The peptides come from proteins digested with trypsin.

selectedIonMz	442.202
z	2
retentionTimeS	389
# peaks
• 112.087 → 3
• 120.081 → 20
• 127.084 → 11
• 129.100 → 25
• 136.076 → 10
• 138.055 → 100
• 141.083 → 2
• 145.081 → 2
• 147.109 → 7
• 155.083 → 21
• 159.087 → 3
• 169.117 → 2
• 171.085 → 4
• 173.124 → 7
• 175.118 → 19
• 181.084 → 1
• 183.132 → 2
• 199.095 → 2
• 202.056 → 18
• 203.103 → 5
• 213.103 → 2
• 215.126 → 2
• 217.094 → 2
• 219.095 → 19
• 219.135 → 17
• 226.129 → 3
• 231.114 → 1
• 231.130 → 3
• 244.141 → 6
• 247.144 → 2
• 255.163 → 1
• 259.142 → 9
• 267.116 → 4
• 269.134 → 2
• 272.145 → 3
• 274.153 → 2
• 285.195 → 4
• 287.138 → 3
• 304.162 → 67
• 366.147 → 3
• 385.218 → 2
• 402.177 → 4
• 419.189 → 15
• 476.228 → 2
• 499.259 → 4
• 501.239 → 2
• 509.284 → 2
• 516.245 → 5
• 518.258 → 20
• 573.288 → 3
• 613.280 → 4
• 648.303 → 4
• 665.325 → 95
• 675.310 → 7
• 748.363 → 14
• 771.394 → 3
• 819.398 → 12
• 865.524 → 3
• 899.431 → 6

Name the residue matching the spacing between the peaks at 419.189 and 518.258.
Delta = 99.069; match: valine (V) (residue mass 99.068).

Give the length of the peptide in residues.
Length: 7 residues.

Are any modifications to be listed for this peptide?
Yes, specifically oxidation on M2.

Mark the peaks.
112.09 imm R-NH3, 120.08 imm F, 155.08 b2-CH4SO, 175.12 y1, 287.14 y2-NH3, 304.16 y2, 366.15 b3, 419.19 y3, 516.25 b5-CH4SO, 518.26 y4, 648.30 y5-NH3, 665.33 y5, 748.36 y6-CH4SO

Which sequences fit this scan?
AM[Oxidation]FVDER - 99%

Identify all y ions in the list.
y1, y2, y3, y4 and y5.

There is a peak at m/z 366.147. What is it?
At m/z 366.147: b3, corresponding to the first 3 residues (AMF), charge 1+.

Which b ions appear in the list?
b3.